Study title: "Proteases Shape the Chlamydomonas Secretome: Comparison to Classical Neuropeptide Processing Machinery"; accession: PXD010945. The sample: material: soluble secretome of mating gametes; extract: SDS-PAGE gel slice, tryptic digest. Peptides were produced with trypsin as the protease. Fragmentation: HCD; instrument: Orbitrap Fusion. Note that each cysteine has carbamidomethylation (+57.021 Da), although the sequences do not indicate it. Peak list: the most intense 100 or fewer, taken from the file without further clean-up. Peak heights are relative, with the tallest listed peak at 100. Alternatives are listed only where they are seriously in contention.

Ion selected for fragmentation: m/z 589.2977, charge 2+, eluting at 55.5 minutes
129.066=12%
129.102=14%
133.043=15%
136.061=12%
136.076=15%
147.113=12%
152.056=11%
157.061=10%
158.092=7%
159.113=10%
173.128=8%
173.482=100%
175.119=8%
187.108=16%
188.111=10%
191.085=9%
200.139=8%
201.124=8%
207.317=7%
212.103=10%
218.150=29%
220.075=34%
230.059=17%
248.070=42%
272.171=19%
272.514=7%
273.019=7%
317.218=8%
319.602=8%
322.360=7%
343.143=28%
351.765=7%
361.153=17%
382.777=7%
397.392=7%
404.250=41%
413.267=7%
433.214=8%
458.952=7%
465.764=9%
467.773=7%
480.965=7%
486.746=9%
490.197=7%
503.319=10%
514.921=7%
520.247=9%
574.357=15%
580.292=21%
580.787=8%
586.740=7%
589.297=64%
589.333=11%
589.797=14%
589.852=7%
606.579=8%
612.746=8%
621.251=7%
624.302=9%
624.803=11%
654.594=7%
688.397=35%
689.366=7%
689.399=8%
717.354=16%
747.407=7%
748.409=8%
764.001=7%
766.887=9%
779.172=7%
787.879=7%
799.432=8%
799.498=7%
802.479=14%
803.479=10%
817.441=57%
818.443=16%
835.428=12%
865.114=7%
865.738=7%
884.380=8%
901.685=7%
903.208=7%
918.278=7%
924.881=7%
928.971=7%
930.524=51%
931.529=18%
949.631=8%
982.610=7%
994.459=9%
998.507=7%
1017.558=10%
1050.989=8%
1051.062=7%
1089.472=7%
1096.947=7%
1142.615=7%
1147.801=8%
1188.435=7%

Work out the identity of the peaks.
147.113 = y1, 218.150 = y2, 317.218 = y3, 404.250 = y4, 503.319 = y5, 574.357 = y6, 688.397 = y7, 817.441 = y8, 930.524 = y9, 465.764 = y9^2+, 1017.558 = y10, 248.070 = b2, 361.153 = b3, 490.197 = b4, 129.102 = y1-H2O, 200.139 = y2-H2O, 201.124 = y2-NH3, 799.432 = y8-H2O, 230.059 = b2-H2O, 343.143 = b3-H2O, 133.043 = a1, 220.075 = a2, 580.292 = parent-H2O^2+, 580.787 = parent-NH3^2+, 589.297 = parent^2+, 589.797 = parent^2+ M+1, 689.399 = y7 M+1, 818.443 = y8 M+1, 931.529 = y9 M+1

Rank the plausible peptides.
CSLENAVSVAK
Probability correct: 99%

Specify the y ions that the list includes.
y1, y2, y3, y4, y5, y6, y7, y8, y9 and y10.

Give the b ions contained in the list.
b2, b3 and b4.

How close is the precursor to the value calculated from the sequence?
Error 0.0 ppm vs. calculated m/z 589.2977.

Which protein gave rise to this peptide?
RuBisCO large subunit-binding protein subunit beta-2 (Q42695), residues 221 to 231; the same sequence is also encoded elsewhere (other genes: 1).